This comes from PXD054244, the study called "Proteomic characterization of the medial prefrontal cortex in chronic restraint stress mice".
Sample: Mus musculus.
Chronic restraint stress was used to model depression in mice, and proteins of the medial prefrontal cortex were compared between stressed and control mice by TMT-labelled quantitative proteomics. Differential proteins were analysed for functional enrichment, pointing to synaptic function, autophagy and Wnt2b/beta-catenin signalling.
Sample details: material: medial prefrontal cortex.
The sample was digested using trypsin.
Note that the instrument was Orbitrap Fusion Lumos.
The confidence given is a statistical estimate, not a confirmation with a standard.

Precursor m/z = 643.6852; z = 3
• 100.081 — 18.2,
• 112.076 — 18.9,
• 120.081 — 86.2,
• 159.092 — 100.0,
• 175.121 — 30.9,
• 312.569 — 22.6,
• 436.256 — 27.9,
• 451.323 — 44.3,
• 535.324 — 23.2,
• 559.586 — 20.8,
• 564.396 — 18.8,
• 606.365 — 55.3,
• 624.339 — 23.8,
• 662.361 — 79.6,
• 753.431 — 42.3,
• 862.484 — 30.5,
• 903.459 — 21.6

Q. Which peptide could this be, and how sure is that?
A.
1) (+304.21)-MVAFAGWSLPVQYR, very strong

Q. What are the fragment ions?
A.
ion	m/z
y1	175.121
y5	662.361
y7	862.484
b1	436.256
b2	535.324
b3	606.365
b4	753.431
immonium F	120.081
immonium W	159.092